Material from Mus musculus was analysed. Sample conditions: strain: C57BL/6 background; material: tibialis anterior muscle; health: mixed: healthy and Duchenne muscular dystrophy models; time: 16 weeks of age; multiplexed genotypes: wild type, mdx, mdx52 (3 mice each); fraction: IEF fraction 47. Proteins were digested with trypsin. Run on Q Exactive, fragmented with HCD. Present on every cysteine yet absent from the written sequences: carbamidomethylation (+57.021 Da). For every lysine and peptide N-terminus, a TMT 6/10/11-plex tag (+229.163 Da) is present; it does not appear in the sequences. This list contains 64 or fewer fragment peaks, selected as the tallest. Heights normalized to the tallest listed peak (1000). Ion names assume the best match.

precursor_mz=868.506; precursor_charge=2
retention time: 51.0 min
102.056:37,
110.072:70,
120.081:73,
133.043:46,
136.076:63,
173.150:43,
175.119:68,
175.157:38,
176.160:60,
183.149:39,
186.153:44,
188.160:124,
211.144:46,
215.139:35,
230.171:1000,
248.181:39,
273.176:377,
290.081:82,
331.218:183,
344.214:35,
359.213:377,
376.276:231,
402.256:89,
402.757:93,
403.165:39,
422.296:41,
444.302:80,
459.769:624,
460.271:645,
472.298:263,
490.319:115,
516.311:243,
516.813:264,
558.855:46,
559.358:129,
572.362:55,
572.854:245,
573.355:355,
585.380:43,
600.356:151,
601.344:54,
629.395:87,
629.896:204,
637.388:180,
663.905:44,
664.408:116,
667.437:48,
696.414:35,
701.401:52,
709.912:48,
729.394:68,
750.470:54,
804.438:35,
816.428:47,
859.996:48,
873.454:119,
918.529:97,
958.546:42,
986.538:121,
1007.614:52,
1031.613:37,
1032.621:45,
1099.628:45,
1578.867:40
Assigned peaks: 376.276 y1; 490.319 y2; 637.388 y3; 750.470 y4; 1007.614 y7; 359.213 b1; 472.298 b2; 600.356 b3; 729.394 b4; 816.428 b5; 873.454 b6; 986.538 b7; 1099.628 b8; 331.218 a1; 444.302 a2; 572.362 a3; 701.401 a4; 958.546 a7; 859.996 precursor-NH3++; 102.056 imm E; 120.081 imm F; 230.171 whole tag
Putative peptide: ELQESGLIFNK
Match probability: 99%
Share of listed intensity explained: 41%
Backbone bonds with an ion: 10 of 10
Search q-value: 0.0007
Neutral mass: 1734.997 Da